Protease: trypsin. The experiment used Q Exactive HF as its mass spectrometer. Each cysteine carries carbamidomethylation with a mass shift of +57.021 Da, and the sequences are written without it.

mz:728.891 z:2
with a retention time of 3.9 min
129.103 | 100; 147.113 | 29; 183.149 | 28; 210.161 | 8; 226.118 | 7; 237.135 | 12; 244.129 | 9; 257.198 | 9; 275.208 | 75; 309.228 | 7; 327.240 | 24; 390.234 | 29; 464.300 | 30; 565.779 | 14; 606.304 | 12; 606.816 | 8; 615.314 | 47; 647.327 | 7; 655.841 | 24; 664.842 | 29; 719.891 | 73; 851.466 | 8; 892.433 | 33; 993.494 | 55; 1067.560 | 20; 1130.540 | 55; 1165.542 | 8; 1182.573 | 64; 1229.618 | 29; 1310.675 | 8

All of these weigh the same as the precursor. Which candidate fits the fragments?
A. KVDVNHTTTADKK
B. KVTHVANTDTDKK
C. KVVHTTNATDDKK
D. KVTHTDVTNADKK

The peptide is KVVHTTNATDDKK (C).

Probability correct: 99%
Marked peaks:
129.103 y1-H2O
275.208 y2
719.891 prec-H2O 2+
1182.573 b11
1130.540 y10
993.494 y9
615.314 y11 2+
892.433 y8
464.300 b4
1229.618 y11
390.234 y3
147.113 y1
664.842 y12 2+
655.841 b12 2+
327.240 b3
1067.560 b10
565.779 y10 2+
606.304 y5
237.135 int VH
244.129 int DK
257.198 y2-H2O
1165.542 b11-NH3
210.161 b2-H2O
851.466 b8
1310.675 b12
647.327 b12-NH3 2+
309.228 b3-H2O